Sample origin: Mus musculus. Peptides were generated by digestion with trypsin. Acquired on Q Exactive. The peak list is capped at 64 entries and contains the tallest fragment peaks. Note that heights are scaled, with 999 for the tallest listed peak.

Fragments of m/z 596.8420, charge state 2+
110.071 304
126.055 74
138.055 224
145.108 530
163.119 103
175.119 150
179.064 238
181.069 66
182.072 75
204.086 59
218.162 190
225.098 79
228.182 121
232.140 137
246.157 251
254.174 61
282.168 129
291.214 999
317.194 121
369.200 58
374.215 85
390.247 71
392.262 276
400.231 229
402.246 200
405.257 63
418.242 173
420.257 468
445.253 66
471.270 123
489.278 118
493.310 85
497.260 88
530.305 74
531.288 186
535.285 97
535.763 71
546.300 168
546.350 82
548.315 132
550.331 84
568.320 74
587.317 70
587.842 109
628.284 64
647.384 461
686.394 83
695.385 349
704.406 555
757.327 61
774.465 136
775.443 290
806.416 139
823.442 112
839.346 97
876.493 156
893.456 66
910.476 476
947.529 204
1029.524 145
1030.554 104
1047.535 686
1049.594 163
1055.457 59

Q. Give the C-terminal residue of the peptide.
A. Lysine, K.

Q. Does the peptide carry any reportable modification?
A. The answer is yes: an iTRAQ 4-plex tag on the N-terminus and an iTRAQ 4-plex tag on K10.

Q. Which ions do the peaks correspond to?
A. y1 291.214; y2 392.262; y3 493.310; y4 550.331; y5 647.384; y6 704.406; y7 775.443; y8 876.493; y9 947.529; b1 246.157; b2 317.194; b3 418.242; b4 489.278; b5 546.300; y6-18 686.394; b3-18 400.231; b4-18 471.270; a1 218.162; a3 390.247; precursor-18^2 587.842; intact tag 145.108

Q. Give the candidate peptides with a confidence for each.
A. [iTRAQ4plex]-TATAGPGTTK[iTRAQ4plex], probability 0.99

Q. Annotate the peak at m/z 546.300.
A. At m/z 546.300 the ion is b5, which denotes the first 5 residues (TATAG), charge 1+.